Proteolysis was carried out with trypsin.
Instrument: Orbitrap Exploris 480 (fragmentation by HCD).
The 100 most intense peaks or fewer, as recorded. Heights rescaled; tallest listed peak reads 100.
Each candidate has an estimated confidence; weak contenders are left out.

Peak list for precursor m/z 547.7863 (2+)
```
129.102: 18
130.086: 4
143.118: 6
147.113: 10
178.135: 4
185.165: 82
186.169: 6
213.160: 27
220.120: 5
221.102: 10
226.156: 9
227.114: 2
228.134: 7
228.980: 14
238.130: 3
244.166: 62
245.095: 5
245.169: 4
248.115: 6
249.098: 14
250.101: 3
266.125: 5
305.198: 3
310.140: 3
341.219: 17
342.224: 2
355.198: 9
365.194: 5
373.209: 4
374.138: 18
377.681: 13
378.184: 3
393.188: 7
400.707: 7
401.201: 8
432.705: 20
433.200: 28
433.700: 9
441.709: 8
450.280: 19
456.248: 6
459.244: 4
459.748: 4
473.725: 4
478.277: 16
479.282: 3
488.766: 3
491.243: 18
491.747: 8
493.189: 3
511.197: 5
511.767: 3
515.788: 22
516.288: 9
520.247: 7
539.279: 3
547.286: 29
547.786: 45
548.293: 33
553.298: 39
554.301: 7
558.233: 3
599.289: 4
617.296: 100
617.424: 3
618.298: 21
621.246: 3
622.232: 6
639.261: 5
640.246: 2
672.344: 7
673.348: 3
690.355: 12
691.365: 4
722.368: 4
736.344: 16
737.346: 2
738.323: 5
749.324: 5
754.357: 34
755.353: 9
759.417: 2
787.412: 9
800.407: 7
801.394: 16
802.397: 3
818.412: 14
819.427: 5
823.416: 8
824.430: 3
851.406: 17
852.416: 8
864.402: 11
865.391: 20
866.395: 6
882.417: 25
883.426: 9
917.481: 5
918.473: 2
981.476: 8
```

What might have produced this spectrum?
IVQHPM(ox)EPK (99%)

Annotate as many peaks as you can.
147.11 [y1] | 244.17 [y2] | 373.21 [y3] | 520.25 [y4] | 617.30 [y5] | 754.36 [y6] | 377.68 [y6^2+] | 882.42 [y7] | 441.71 [y7^2+] | 981.48 [y8] | 491.24 [y8^2+] | 213.16 [b2] | 341.22 [b3] | 478.28 [b4] | 722.37 [b6] | 851.41 [b7] | 129.10 [y1-H2O] | 130.09 [y1-NH3] | 226.16 [y2-H2O] | 355.20 [y3-H2O] | 456.25 [y4-CH4SO] | 553.30 [y5-CH4SO] | 599.29 [y5-H2O] | 690.36 [y6-CH4SO] | 736.34 [y6-H2O] | 818.41 [y7-CH4SO] | 864.40 [y7-H2O] | 865.39 [y7-NH3] | 432.71 [y7-H2O^2+] | 433.20 [y7-NH3^2+] | 917.48 [y8-CH4SO] | 459.24 [y8-CH4SO^2+] | 787.41 [b7-CH4SO] | 185.17 [a2] | 450.28 [a4] | 823.42 [a7] | 515.79 [parent-CH4SO^2+] | 539.28 [parent-NH3^2+] | 547.79 [parent^2+] | 228.13 [int(VQ)] | 238.13 [int(QH-CO)] | 245.10 [int(PM(ox))] | 266.13 [int(QH)] | 365.19 [int(VQH)] | 374.14 [int(PM(ox)E)] | 511.20 [int(HPM(ox)E)] | 186.17 [a2 isotope] | 245.17 [y2 isotope] | 342.22 [b3 isotope] | 378.18 [y6^2+ isotope] | 433.70 [y7-NH3^2+ isotope] | 459.75 [y8-CH4SO^2+ isotope] | 479.28 [b4 isotope] | 491.75 [y8^2+ isotope] | 516.29 [parent-CH4SO^2+ isotope] | 554.30 [y5-CH4SO isotope] | 618.30 [y5 isotope] | 691.37 [y6-CH4SO isotope] | 737.35 [y6-H2O isotope] | 755.35 [y6 isotope] | 852.42 [b7 isotope] | 866.40 [y7-NH3 isotope] | 883.43 [y7 isotope]

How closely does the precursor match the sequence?
m/z calculated: 547.7868. Resulting error: -0.9 ppm.